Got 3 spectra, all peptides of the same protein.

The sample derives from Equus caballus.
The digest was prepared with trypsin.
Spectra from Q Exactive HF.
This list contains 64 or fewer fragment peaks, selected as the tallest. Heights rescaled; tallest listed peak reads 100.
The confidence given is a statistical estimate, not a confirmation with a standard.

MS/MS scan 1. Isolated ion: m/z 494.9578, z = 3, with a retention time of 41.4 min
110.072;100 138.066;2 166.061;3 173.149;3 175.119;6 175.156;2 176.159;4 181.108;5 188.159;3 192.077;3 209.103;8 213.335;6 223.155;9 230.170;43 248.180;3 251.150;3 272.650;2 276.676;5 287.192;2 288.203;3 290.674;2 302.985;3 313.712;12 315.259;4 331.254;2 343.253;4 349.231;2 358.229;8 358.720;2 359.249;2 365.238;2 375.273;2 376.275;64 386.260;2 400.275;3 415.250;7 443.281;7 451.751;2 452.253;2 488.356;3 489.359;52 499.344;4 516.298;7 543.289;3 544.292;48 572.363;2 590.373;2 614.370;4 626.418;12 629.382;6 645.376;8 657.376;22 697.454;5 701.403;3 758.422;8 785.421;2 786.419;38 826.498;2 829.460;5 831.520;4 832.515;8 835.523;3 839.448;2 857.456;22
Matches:
#1 (tmt)-QGEIEAHIK(tmt)	99%
Annotation: {"376.275": "y1", "489.359": "y2", "626.418": "y3", "313.712": "y3^2+", "697.454": "y4", "349.231": "y4^2+", "826.498": "y5", "358.229": "b1", "415.250": "b2", "544.292": "b3", "657.376": "b4", "786.419": "b5", "857.456": "b6", "359.249": "y1-17", "839.448": "b6-18", "516.298": "a3", "629.382": "a4", "758.422": "a5", "829.460": "a6", "181.108": "internal AH-28", "209.103": "internal AH", "223.155": "internal HI-28", "251.150": "internal HI", "110.072": "immonium H", "230.170": "cleaved tag"}

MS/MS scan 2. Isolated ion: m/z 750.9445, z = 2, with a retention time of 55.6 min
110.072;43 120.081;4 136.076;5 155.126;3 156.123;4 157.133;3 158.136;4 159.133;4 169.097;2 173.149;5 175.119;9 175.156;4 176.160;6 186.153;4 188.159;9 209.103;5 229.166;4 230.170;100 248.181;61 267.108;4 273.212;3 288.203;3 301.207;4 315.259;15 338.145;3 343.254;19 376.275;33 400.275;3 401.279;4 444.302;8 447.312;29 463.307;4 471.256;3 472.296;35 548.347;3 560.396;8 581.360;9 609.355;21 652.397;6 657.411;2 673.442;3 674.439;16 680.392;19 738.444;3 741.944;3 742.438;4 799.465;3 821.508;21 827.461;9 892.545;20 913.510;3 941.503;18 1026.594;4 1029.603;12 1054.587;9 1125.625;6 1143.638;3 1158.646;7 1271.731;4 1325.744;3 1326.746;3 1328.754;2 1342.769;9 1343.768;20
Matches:
#1 (tmt)-LEHAFNIAK(tmt)	99%
Annotation: {"376.275": "y1", "447.312": "y2", "560.396": "y3", "674.439": "y4", "821.508": "y5", "892.545": "y6", "1029.603": "y7", "1158.646": "y8", "343.254": "b1", "472.296": "b2", "609.355": "b3", "680.392": "b4", "827.461": "b5", "941.503": "b6", "471.256": "b6^2+", "1054.587": "b7", "1125.625": "b8", "657.411": "y4-17", "315.259": "a1", "444.302": "a2", "581.360": "a3", "652.397": "a4", "799.465": "a5", "913.510": "a6", "1026.594": "a7", "741.944": "precursor-18^2+", "742.438": "precursor-17^2+", "209.103": "internal HA", "267.108": "internal EH", "338.145": "internal EHA", "110.072": "immonium H", "120.081": "immonium F", "230.170": "cleaved tag"}

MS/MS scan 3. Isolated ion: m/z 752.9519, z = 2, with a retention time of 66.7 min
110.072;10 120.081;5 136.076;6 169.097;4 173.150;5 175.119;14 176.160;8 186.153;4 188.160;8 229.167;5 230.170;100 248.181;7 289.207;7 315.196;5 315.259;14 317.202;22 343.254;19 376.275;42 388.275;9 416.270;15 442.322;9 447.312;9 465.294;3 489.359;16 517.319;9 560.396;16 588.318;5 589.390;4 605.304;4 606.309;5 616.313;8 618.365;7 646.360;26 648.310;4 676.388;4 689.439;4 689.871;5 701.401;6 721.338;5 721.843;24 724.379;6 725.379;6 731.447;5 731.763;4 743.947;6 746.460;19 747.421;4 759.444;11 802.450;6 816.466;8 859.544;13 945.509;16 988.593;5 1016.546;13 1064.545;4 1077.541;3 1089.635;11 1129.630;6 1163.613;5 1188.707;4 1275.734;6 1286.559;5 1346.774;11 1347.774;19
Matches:
#1 (tmt)-SVTELGEALK(tmt)	99%
Annotation: {"376.275": "y1", "489.359": "y2", "560.396": "y3", "689.439": "y4", "746.460": "y5", "859.544": "y6", "988.593": "y7", "1089.635": "y8", "1188.707": "y9", "317.202": "b1", "416.270": "b2", "517.319": "b3", "646.360": "b4", "759.444": "b5", "816.466": "b6", "945.509": "b7", "1016.546": "b8", "1129.630": "b9", "289.207": "a1", "388.275": "a2", "618.365": "a4", "731.447": "a5", "743.947": "precursor-18^2+", "230.170": "cleaved tag"}

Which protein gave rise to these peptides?
Dystrophin (DMD, A0A9L0RJK9).